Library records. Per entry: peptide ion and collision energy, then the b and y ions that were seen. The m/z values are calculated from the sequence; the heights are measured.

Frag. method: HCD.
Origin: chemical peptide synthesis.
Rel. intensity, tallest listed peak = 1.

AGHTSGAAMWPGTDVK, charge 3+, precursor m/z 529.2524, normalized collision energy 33
616.330 / 1.00 [y6]
653.300 / 0.50 [b8]
784.341 / 0.35 [b9]
246.181 / 0.23 [y2]
308.669 / 0.23 [y6++]
582.263 / 0.15 [b7]
519.277 / 0.12 [y5]
802.409 / 0.11 [y7]
147.113 / 0.08 [y1]
266.125 / 0.04 [b3]
367.172 / 0.04 [b4]
462.256 / 0.04 [y4]
970.420 / 0.04 [b10]
361.208 / 0.03 [y3]
511.226 / 0.03 [b6]
401.708 / 0.02 [y7++]
454.204 / 0.02 [b5]
485.714 / 0.02 [b10++]
327.154 / 0.01 [b8++]
933.450 / 0.01 [y8]

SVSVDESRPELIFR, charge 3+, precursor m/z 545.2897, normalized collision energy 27
724.381 / 1.00 [y12++]
631.330 / 0.19 [y10++]
187.108 / 0.14 [b2]
680.865 / 0.09 [y11++]
573.817 / 0.05 [y9++]
509.296 / 0.04 [y8++]
274.140 / 0.02 [b3]
774.451 / 0.01 [y6]

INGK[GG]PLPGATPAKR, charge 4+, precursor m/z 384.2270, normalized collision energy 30
399.235 / 1.00 [y8++]
471.304 / 0.52 [y4]
700.410 / 0.52 [y7]
266.492 / 0.17 [y8+++]
643.389 / 0.17 [y6]
797.463 / 0.15 [y8]
572.352 / 0.14 [y5]
175.119 / 0.12 [y1]
350.709 / 0.12 [y7++]
236.156 / 0.10 [y4++]
228.134 / 0.09 [b2]
624.346 / 0.08 [b5]
285.156 / 0.06 [b3]
527.294 / 0.05 [b4]
286.679 / 0.04 [y5++]
374.251 / 0.04 [y3]
303.214 / 0.03 [y2]
264.150 / 0.02 [b4++]
436.258 / 0.02 [y12+++]
455.777 / 0.02 [y9++]
504.303 / 0.02 [y10++]
312.677 / 0.01 [b5++]
322.198 / 0.01 [y6++]
737.430 / 0.01 [b6]

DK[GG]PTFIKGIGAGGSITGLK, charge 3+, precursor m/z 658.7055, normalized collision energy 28
808.972 / 1.00 [y17++]
860.484 / 0.18 [y10]
358.172 / 0.17 [b2]
1030.589 / 0.12 [y12]
732.425 / 0.07 [y8]
579.846 / 0.05 [y13++]
709.922 / 0.04 [y15++]
803.462 / 0.04 [y9]
1158.684 / 0.04 [y13]
760.446 / 0.03 [y16++]
816.425 / 0.03 [b6]
973.568 / 0.03 [y11]
147.113 / 0.02 [y1]
418.266 / 0.02 [y4]
501.274 / 0.02 [b8++]
557.816 / 0.02 [b9++]
636.388 / 0.02 [y14++]
675.404 / 0.02 [y7]
317.218 / 0.01 [y3]
703.341 / 0.01 [b5]
1001.541 / 0.01 [b8]

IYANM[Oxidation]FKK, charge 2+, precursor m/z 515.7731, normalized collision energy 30
754.392 / 1.00 [y6]
917.455 / 0.55 [y7]
459.231 / 0.35 [y7++]
277.155 / 0.29 [b2]
683.354 / 0.18 [y5]
147.113 / 0.10 [y1]
377.699 / 0.06 [y6++]
275.208 / 0.05 [y2]
422.276 / 0.05 [y3]
569.312 / 0.04 [y4]
348.192 / 0.03 [b3]
609.270 / 0.02 [b5]

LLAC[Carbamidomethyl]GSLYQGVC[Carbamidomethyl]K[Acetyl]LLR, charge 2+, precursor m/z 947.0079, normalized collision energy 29
1178.635 / 1.00 [y9]
887.513 / 0.80 [y7]
1015.572 / 0.61 [y8]
1435.773 / 0.41 [y12]
731.423 / 0.37 [y5]
227.175 / 0.32 [b2]
1291.719 / 0.31 [y10]
175.119 / 0.20 [y1]
1378.751 / 0.15 [y11]
288.203 / 0.14 [y2]
1666.840 / 0.14 [y14]
298.213 / 0.13 [b3]
401.287 / 0.12 [y3]
602.297 / 0.12 [b6]
1595.803 / 0.10 [y13]
830.492 / 0.08 [y6]
715.381 / 0.05 [b7]
798.405 / 0.04 [y13++]
458.243 / 0.03 [b4]
515.265 / 0.03 [b5]
571.393 / 0.03 [y4]
833.924 / 0.03 [y14++]
878.444 / 0.03 [b8]